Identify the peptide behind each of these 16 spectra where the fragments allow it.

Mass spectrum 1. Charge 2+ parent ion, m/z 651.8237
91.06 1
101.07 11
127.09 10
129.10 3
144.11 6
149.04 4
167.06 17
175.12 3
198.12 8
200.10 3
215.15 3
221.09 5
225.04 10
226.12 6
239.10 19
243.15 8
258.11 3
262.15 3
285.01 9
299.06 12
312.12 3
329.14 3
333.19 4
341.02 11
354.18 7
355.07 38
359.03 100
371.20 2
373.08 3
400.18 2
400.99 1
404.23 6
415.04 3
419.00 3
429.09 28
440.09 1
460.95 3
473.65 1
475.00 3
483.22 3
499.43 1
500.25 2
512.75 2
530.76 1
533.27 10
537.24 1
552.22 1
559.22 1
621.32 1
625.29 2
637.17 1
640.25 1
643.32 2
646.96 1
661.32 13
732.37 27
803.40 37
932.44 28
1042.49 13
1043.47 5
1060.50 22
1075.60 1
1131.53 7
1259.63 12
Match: K[+43.0058]AQEAAQEAASR
Posterior probability: 90%
Calculated monoisotopic mass: 1301.6324 Da
Precursor neutral mass: 1301.633 Da
Marked peaks:
- 803.40: y(8)
- 932.44: y(9)
- 732.37: y(7)
- 1060.50: y(10)
- 661.32: y(6)
- 1042.49: y(10)-H2O
- 101.07: imm(Q)
- 533.27: y(5)
- 243.15: b(2)
- 354.18: b(3)-NH3
- 1131.53: y(11)
- 144.11: a(1)
- 226.12: b(2)-NH3
- 404.23: y(4)
- 1043.47: y(10)-NH3
- 333.19: y(3)
- 329.14: int AQE
- 262.15: y(2)
- 483.22: b(4)-NH3
- 215.15: a(2)
- 175.12: y(1)
- 500.25: b(4)
- 371.20: b(3)
- 643.32: p-NH3²⁺
- 400.18: int AQEA
- 625.29: b(6)-NH3
- 512.75: b(10)-NH3²⁺
- 530.76: y(10)²⁺

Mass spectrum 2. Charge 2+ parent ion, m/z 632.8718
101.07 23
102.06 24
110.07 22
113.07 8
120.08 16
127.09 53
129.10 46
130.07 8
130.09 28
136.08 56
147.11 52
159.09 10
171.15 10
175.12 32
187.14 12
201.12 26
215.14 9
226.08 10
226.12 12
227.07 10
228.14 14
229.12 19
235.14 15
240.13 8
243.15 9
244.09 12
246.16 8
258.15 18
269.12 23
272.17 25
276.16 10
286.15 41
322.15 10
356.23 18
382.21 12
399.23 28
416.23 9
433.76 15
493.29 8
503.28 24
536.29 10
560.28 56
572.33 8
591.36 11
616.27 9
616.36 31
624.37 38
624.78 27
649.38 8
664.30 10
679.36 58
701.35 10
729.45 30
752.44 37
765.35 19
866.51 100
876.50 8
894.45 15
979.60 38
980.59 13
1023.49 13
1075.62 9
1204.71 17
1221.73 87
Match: NK[+43.0058]IHIINLEK
Posterior probability: 85%
Alternatives: [+43.0058]-NKIHIINLEK (prob. 5%)
The doubt is over which residue is modified.
Calculated monoisotopic mass: 1263.7299 Da
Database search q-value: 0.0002
Organism: Pseudomonas aeruginosa
Precursor neutral mass: 1263.729 Da
Marked peaks under the best match:
- 866.51: y(7)
- 147.11: y(1)
- 129.10: y(1)-H2O
- 286.15: b(2)
- 979.60: y(8)
- 624.37: p-NH3²⁺
- 616.36: y(5)
- 729.45: y(6)
- 399.23: b(3)
- 130.09: y(1)-NH3
- 503.28: y(4)
- 102.06: imm(E)
- 269.12: b(2)-NH3
- 110.07: imm(H)
- 258.15: y(2)-H2O
- 433.76: y(7)²⁺
- 382.21: b(3)-NH3
- 276.16: y(2)
- 536.29: b(4)
- 876.50: b(7)
- 649.38: b(5)

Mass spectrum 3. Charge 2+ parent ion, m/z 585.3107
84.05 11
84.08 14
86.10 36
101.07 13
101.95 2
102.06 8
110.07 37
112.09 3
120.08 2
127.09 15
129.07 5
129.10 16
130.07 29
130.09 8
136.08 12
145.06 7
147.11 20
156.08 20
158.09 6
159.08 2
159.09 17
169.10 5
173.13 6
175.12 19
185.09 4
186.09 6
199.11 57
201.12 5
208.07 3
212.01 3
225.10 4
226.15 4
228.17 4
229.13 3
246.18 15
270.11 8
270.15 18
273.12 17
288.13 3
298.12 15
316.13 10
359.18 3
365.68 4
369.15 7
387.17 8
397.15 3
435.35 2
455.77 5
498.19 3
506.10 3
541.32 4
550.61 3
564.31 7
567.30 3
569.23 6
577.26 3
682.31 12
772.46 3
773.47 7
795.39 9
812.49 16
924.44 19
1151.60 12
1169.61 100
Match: SGS[+27.9949]HTALIEVK
Posterior probability: 80%
Alternatives: S[+27.9949]GSHTALIEVK (prob. 5%)
The doubt is over which residue is modified.
Precursor neutral mass: 1168.607 Da
Marked peaks under the best match:
- 1169.61: p
- 110.07: imm(H)
- 86.10: imm(L/I)
- 147.11: y(1)
- 924.44: b(9)
- 129.10: y(1)-H2O
- 246.18: y(2)
- 84.08: imm(K-NH3)
- 682.31: b(7)
- 84.05: imm(E-H2O)
- 795.39: b(8)
- 102.06: imm(E)
- 130.09: y(1)-NH3
- 773.47: y(7)
- 369.15: a(4)
- 145.06: b(2)
- 569.23: b(6)
- 455.77: y(8)²⁺
- 228.17: y(2)-H2O
- 397.15: b(4)
- 498.19: b(5)

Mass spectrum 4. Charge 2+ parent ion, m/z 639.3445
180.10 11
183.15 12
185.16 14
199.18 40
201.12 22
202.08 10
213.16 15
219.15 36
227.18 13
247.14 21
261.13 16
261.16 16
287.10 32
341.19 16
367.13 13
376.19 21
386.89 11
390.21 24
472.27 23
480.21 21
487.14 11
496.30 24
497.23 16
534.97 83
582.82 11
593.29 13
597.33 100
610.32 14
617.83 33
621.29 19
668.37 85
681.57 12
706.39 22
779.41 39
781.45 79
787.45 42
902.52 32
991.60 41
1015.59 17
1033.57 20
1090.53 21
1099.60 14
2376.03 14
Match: N[+0.9840]GNPLLAPDIPR
Posterior probability: 40%
Alternatives: NGN[+0.9840]PLLAPDIPR (prob. 30%)
The doubt is over which residue is modified.
Precursor neutral mass: 1276.674 Da
Marked peaks under the best match:
- 597.33: y(5)
- 668.37: y(6)
- 781.45: y(7)
- 991.60: y(9)
- 287.10: b(3)
- 496.30: y(9)²⁺
- 480.21: b(5)-NH3
- 497.23: b(5)
- 610.32: b(6)
- 593.29: b(6)-NH3
- 367.13: b(4)-NH3

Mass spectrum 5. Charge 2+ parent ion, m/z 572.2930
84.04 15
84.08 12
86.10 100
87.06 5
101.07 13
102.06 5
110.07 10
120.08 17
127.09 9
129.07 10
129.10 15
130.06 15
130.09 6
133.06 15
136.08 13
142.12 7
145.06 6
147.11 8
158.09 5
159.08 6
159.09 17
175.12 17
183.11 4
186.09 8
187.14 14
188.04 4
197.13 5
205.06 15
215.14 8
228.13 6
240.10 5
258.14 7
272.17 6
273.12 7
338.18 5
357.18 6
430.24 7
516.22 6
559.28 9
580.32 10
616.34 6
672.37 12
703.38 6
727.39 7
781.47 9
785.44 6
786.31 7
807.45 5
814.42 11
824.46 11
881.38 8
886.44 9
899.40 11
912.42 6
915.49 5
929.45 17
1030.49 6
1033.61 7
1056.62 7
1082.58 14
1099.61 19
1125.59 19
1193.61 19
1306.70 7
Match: LTDSFAK[+43.0058]YR
Posterior probability: 90%
Calculated monoisotopic mass: 1142.5720 Da
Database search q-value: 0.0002
Precursor neutral mass: 1142.571 Da
Marked peaks:
- 86.10: imm(L/I)
- 929.45: y(7)
- 120.08: imm(F)
- 175.12: y(1)
- 187.14: a(2)
- 136.08: imm(Y)
- 814.42: y(6)
- 580.32: y(4)
- 215.14: b(2)
- 727.39: y(5)
- 1030.49: y(8)
- 912.42: y(7)-NH3
- 338.18: y(2)
- 197.13: b(2)-H2O
- 158.09: y(1)-NH3

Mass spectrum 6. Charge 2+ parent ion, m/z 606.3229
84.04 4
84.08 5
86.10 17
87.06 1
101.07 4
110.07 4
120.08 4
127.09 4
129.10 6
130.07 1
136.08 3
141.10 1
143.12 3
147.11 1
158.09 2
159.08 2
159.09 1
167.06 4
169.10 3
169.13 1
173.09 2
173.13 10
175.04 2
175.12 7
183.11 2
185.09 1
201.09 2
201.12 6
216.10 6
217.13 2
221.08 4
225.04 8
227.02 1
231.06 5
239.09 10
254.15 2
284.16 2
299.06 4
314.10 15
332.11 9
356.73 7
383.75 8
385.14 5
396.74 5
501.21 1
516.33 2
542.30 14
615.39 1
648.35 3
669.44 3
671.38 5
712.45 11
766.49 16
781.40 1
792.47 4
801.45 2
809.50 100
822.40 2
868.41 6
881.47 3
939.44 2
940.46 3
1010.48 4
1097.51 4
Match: DDTAPPVVAK[+43.0058]R
Posterior probability: 90%
Calculated monoisotopic mass: 1210.6306 Da
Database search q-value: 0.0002
Organism: Pseudomonas aeruginosa
Precursor neutral mass: 1210.631 Da
Marked peaks:
- 809.50: y(7)
- 314.10: b(3)-H2O
- 712.45: y(6)
- 332.11: b(3)
- 356.73: y(6)²⁺
- 175.12: y(1)
- 231.06: b(2)
- 396.74: y(7)-NH3²⁺
- 385.14: b(4)-H2O
- 792.47: y(7)-NH3
- 169.10: int AP
- 158.09: y(1)-NH3
- 173.09: int TA
- 516.33: y(4)
- 615.39: y(5)
- 141.10: int AP-CO

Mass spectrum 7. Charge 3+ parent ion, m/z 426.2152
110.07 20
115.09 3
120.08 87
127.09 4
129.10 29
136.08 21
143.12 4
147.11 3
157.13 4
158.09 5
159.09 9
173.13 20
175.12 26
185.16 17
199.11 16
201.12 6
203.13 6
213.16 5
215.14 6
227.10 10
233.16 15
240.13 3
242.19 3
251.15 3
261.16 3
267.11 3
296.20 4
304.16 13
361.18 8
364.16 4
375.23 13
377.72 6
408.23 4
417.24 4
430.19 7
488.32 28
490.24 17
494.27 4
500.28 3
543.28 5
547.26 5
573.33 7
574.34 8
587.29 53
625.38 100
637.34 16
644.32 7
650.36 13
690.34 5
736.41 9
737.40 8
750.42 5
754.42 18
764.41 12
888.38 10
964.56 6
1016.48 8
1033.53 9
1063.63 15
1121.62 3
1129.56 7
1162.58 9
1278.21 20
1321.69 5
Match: FLKED[+57.0215]PWER
Posterior probability: 55%
Alternatives: FLKE[+57.0215]DPWER (prob. 20%)
The doubt is over which residue is modified.
Precursor neutral mass: 1275.624 Da
Marked peaks under the best match:
- 120.08: imm(F)
- 587.29: y(4)
- 175.12: y(1)
- 490.24: y(3)
- 233.16: a(2)
- 304.16: y(2)
- 888.38: y(6)
- 159.09: imm(W)
- 1016.48: y(7)
- 430.19: int KED[+57.0215]
- 1129.56: y(8)
- 690.34: b(5)
- 543.28: int LKED[+57.0215]
- 158.09: y(1)-NH3
- 261.16: b(2)
- 500.28: b(4)-H2O

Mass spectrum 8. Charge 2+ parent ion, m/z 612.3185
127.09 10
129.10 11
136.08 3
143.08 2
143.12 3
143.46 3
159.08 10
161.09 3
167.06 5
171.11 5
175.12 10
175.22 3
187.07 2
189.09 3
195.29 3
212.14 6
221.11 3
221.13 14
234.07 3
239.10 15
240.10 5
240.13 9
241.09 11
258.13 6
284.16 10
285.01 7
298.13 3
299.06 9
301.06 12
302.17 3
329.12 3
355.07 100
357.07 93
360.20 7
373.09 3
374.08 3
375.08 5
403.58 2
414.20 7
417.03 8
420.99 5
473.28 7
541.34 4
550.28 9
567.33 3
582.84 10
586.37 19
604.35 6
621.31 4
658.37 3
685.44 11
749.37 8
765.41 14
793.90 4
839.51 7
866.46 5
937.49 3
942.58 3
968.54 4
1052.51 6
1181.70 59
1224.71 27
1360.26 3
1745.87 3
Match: VADATGFAFAPR with an M+1 precursor
Posterior probability: 60%
Precursor neutral mass: 1222.622 Da (M+1 peak)
Marked peaks:
- 765.41: y(7)
- 175.12: y(1)
- 1052.51: y(10)
- 866.46: y(8)
- 171.11: b(2)
- 143.12: a(2)
- 937.49: y(9)

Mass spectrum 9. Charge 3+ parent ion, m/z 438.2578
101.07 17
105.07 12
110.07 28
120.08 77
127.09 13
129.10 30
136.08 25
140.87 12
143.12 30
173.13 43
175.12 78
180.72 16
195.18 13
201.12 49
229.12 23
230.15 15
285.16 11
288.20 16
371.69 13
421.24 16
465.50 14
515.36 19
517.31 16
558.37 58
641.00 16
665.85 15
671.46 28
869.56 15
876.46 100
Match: IDSQPTIVK[+43.0058]LR
Posterior probability: 90%
Calculated monoisotopic mass: 1311.7510 Da
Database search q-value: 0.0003
Organism: Pseudomonas aeruginosa
Precursor neutral mass: 1311.752 Da
Marked peaks:
- 175.12: y(1)
- 558.37: y(4)
- 201.12: a(2)
- 671.46: y(5)
- 229.12: b(2)
- 101.07: imm(Q)
- 288.20: y(2)
- 869.56: y(7)

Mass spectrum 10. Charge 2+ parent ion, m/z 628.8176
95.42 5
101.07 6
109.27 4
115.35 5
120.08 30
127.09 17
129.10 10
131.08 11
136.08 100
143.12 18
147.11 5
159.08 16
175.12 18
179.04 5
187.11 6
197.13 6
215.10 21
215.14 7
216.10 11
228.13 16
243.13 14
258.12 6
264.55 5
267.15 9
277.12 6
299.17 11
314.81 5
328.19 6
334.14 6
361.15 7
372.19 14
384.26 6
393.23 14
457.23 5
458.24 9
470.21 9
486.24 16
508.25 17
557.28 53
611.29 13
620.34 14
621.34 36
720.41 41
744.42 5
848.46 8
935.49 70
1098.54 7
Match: SAYSQVLDFAR
Posterior probability: 99%
Calculated monoisotopic mass: 1255.6197 Da
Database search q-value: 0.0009
Organism: Pseudomonas aeruginosa
Precursor neutral mass: 1255.621 Da
Marked peaks:
- 136.08: imm(Y)
- 935.49: y(8)
- 720.41: y(6)
- 621.34: y(5)
- 120.08: imm(F)
- 175.12: y(1)
- 508.25: y(4)
- 228.13: int QV
- 159.08: b(2)
- 393.23: y(3)
- 216.10: int SQ
- 131.08: a(2)
- 848.46: y(7)
- 334.14: int DFA
- 328.19: int VLD
- 101.07: imm(Q)

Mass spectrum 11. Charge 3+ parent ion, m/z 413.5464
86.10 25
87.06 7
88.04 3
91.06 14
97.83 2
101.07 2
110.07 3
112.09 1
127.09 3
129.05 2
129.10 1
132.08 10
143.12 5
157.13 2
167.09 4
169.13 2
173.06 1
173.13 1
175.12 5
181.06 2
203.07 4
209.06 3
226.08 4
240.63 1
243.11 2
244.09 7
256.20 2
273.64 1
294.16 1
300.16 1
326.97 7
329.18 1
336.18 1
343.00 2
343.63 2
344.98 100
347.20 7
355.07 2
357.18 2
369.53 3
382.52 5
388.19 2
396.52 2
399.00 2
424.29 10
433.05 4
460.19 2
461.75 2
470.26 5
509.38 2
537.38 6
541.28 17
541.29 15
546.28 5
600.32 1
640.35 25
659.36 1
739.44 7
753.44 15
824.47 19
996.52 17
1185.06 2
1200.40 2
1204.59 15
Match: NQGDALVH[+57.0215]ATR
Posterior probability: 90%
Calculated monoisotopic mass: 1237.6163 Da
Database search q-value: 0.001
Organism: Pseudomonas aeruginosa
Precursor neutral mass: 1237.617 Da
Marked peaks:
- 640.35: y(5)
- 86.10: imm(L/I)
- 824.47: y(7)
- 996.52: y(9)
- 541.29: y(4)
- 753.44: y(6)
- 244.09: int GDA
- 87.06: a(1)
- 347.20: y(3)
- 175.12: y(1)
- 470.26: y(8)²⁺
- 226.08: b(2)-NH3
- 88.04: imm(D)
- 110.07: imm(H)
- 243.11: b(2)
- 357.18: int GDAL
- 101.07: imm(Q)
- 112.09: imm(R-NH3)

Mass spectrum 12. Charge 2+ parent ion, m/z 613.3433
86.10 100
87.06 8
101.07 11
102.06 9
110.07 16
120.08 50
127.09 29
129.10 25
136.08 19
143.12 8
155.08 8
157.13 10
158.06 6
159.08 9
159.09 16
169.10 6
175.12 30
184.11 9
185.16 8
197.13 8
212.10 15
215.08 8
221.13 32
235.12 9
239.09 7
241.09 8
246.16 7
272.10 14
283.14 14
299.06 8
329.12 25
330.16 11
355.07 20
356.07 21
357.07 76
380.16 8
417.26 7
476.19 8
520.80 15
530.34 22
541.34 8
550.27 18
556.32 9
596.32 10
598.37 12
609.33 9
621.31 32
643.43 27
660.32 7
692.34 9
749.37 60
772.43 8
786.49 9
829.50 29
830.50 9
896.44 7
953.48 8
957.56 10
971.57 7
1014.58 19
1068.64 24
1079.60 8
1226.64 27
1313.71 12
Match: NPGQWLIK[+43.0058]AR
Posterior probability: 90%
Calculated monoisotopic mass: 1224.6727 Da
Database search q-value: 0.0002
Precursor neutral mass: 1224.672 Da
Marked peaks:
- 86.10: imm(L/I)
- 175.12: y(1)
- 829.50: y(6)
- 643.43: y(5)
- 530.34: y(4)
- 1014.58: y(8)
- 159.09: imm(W)
- 212.10: b(2)
- 283.14: int PGQ
- 101.07: imm(Q)
- 957.56: y(7)
- 184.11: a(2)
- 556.32: y(9)²⁺
- 87.06: a(1)
- 380.16: b(4)-NH3
- 246.16: y(2)
- 417.26: y(3)

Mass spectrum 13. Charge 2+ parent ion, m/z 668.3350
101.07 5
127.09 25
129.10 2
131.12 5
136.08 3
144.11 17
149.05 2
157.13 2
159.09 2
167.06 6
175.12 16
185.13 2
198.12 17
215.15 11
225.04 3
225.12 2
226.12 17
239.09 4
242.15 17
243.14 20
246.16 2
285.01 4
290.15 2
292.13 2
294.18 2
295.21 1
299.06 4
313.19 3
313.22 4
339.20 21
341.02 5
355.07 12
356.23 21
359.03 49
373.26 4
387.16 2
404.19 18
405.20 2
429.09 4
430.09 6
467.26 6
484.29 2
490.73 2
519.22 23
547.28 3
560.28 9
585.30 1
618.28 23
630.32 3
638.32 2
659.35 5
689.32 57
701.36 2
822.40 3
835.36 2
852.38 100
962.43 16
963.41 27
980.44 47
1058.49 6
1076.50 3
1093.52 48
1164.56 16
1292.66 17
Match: K[+43.0058]ALQYAVDNDR
Posterior probability: 90%
Calculated monoisotopic mass: 1334.6579 Da
Organism: Pseudomonas aeruginosa
Precursor neutral mass: 1334.655 Da
Marked peaks:
- 852.38: y(7)
- 689.32: y(6)
- 1093.52: y(9)
- 980.44: y(8)
- 963.41: y(8)-NH3
- 618.28: y(5)
- 519.22: y(4)
- 356.23: b(3)
- 339.20: b(3)-NH3
- 243.14: b(2)
- 404.19: y(3)
- 226.12: b(2)-NH3
- 144.11: a(1)
- 242.15: int LQ
- 175.12: y(1)
- 962.43: y(8)-H2O
- 1164.56: y(10)
- 215.15: a(2)
- 467.26: b(4)-NH3
- 101.07: imm(Q)
- 313.19: int ALQ
- 136.08: imm(Y)
- 1076.50: y(9)-NH3
- 630.32: b(5)-NH3
- 835.36: y(7)-NH3
- 157.13: int AL-CO
- 185.13: int AL
- 484.29: b(4)
- 292.13: int QY
- 387.16: y(3)-NH3
- 490.73: y(8)²⁺
- 290.15: y(2)
- 701.36: b(6)-NH3

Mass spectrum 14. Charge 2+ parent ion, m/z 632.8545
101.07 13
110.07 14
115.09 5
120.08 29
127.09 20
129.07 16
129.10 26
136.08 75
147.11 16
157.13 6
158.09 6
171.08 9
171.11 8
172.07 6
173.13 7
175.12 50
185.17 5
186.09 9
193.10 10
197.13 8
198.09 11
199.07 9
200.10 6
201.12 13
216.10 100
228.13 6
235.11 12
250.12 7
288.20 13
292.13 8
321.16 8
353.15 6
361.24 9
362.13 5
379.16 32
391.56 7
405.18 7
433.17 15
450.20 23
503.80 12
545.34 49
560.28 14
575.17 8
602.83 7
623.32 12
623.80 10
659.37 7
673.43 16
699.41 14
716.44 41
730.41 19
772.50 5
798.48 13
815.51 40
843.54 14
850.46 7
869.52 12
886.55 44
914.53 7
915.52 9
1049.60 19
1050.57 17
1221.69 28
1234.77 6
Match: TNYAVK[+43.0058]ASVIR
Posterior probability: 90%
Calculated monoisotopic mass: 1263.6935 Da
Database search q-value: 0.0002
Precursor neutral mass: 1263.694 Da
Marked peaks:
- 216.10: b(2)
- 136.08: imm(Y)
- 175.12: y(1)
- 545.34: y(5)
- 886.55: y(8)
- 716.44: y(6)
- 815.51: y(7)
- 379.16: b(3)
- 450.20: b(4)
- 1049.60: y(9)
- 433.17: b(4)-NH3
- 699.41: y(6)-NH3
- 288.20: y(2)
- 798.48: y(7)-NH3
- 869.52: y(8)-NH3
- 235.11: int YA
- 198.09: b(2)-H2O
- 199.07: b(2)-NH3
- 171.11: int AV
- 158.09: y(1)-NH3
- 362.13: b(3)-NH3

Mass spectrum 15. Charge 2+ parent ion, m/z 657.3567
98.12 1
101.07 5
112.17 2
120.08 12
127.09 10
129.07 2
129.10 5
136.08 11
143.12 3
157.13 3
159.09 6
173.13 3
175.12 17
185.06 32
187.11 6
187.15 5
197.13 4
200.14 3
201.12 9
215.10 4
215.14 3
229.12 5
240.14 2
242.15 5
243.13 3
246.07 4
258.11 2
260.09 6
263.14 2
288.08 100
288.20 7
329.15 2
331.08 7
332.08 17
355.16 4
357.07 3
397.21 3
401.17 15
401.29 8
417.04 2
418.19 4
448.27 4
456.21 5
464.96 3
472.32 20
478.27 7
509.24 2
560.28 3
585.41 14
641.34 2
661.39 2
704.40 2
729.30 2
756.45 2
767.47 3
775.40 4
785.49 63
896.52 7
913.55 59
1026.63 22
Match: [+57.0215]-DDLQEAIALLR
Posterior probability: 35%
Alternatives: DD[+57.0215]LQEAIALLR (prob. 20%); D[+57.0215]DLQEAIALLR (prob. 15%)
The doubt is over which residue is modified.
Precursor neutral mass: 1312.699 Da
Marked peaks under the best match:
- 288.08: b(2)
- 785.49: y(7)
- 913.55: y(8)
- 1026.63: y(9)
- 472.32: y(4)
- 175.12: y(1)
- 401.17: b(3)
- 585.41: y(5)
- 201.12: int DL-CO
- 401.29: y(3)
- 288.20: y(2)
- 896.52: y(8)-NH3
- 260.09: a(2)
- 101.07: imm(Q)
- 229.12: int DL
- 242.15: int LQ
- 448.27: y(8)-H2O²⁺
- 767.47: y(7)-H2O
- 729.30: b(6)
- 258.11: int QE

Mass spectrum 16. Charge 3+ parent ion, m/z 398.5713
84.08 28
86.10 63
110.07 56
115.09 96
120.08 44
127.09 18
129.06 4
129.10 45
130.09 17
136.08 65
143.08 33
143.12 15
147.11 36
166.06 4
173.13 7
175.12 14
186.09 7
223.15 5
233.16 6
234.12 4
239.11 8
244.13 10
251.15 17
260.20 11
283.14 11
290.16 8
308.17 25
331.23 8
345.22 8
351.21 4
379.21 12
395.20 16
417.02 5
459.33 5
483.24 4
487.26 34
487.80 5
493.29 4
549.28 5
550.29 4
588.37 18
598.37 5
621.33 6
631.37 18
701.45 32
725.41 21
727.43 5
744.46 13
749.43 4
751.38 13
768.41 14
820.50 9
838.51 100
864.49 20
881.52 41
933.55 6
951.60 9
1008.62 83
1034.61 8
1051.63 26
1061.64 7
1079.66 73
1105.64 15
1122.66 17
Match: none found
Precursor neutral mass: 1192.692 Da

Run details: Sample origin: Pseudomonas aeruginosa BWHPSA046. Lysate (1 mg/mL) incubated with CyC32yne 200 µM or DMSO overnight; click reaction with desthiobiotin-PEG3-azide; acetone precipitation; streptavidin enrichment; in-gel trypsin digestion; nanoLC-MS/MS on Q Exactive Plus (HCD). The digestion used trypsin. Note that the instrument was Q Exactive Plus. Note that fragments of known charge are reported as if singly charged.